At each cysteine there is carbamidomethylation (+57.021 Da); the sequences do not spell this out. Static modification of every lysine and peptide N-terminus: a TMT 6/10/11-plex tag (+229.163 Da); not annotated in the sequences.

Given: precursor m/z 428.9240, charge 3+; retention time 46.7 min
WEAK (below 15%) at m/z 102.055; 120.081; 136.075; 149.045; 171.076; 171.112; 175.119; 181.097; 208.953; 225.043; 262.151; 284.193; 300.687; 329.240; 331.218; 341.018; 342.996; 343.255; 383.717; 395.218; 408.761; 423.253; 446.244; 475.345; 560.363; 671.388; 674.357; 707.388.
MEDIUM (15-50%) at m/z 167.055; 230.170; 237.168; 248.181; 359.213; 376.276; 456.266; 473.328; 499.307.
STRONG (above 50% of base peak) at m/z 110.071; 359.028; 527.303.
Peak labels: {"imm(E)": 102.055, "whole tag": 230.170, "y2++": 237.168, "a1": 331.218, "b1": 359.213, "y1": 376.276, "b2": 456.266, "y2": 473.328, "a3": 499.307, "b3": 527.303, "y3": 560.363, "b5-H2O": 707.388}
Candidates: {"EPAPTSPK": "near certain"}
PTMs: only the fixed ones
Elemental formula: C52[13C]8H99N11[15N]2O17
Calculated mass: 1283.7491 Da
Explained intensity: 45%
Backbone bonds with an ion: 6 of 7
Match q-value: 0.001
Residues whose order the peaks leave open: P4-T5

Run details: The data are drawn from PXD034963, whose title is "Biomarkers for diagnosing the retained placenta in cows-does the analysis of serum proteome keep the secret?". Taxon: Bos taurus. The sample: material: serum; time: 12-24 h after calving; mixed groups: retained placenta and physiologic puerperium samples plus pooled internal standard. Peptides were produced with trypsin as the protease. The instrument in this experiment was Q Exactive.